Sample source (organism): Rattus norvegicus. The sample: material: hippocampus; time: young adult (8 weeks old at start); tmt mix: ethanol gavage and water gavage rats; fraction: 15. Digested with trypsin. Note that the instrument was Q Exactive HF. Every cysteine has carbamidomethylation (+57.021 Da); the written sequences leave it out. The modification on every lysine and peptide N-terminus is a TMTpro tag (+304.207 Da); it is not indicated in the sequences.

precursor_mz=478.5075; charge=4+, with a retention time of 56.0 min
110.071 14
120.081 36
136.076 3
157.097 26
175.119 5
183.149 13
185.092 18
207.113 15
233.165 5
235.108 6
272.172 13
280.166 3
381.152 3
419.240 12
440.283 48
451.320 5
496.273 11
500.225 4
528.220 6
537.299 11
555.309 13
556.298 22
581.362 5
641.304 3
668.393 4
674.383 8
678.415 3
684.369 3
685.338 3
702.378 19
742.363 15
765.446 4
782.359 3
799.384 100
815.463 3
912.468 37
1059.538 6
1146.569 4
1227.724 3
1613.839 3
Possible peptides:
1) SPIYSFIGGEHFPR (prob. 0.99)
Mass error: -0.1 ppm
Residues the ladder does not order: S1-Y4
Ions assigned:
175.119 → y1 +R
272.172 → y2 +P
419.240 → y3 +F
556.298 → y4 +H
685.338 → y5 +E
742.363 → y6 +G
799.384 → y7 +G
912.468 → y8 +I
1059.538 → y9 +F
1146.569 → y10 +S
765.446 → b4
782.359 → y7-NH3
207.113 → int(SF-CO)
235.108 → int(SF)
381.152 → int(GGEH)
110.071 → imm H
120.081 → imm F
136.076 → imm Y